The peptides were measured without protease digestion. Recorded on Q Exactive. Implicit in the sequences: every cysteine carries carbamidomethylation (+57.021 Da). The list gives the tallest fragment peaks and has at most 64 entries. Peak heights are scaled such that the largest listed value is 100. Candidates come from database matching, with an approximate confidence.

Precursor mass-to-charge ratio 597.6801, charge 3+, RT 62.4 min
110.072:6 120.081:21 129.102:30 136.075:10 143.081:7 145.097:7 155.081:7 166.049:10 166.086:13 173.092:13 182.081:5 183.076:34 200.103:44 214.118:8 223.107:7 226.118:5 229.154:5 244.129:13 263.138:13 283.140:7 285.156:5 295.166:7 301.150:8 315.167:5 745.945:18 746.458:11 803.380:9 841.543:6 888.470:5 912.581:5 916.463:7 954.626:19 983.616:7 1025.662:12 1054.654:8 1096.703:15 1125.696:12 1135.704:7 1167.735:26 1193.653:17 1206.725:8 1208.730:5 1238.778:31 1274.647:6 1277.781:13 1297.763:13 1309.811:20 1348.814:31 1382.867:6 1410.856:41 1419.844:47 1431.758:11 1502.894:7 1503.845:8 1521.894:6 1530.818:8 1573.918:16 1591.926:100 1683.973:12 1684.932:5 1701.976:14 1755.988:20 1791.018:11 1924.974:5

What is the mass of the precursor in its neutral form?
1790.018 Da, i.e. (m/z − 1.00728) × 3.

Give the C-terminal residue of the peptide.
Y, that is, tyrosine.

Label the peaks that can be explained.
182.081 [y1], 295.166 [y2], 1135.704 [y9], 1206.725 [y10], 1277.781 [y11], 1348.814 [y12], 1419.844 [y13], 745.945 [y14(2+)], 1591.926 [y15], 200.103 [b2], 301.150 [b3], 1573.918 [y15-H2O], 1701.976 [y16-H2O], 183.076 [b2-NH3], 283.140 [b3-H2O], 1791.018 [precursor], 143.081 [internal AA], 145.097 [internal TA-CO], 155.081 [internal TA-H2O], 173.092 [internal TA], 214.118 [internal AAA], 226.118 [internal TAA-H2O], 244.129 [internal TAA], 285.156 [internal AAAA], 315.167 [internal TAAA], 120.081 [Imm-F], 136.075 [Imm-Y]

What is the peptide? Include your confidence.
AQTAAAAAPRIKKFAIY
Certainty: 99%
Not ruled out: nothing close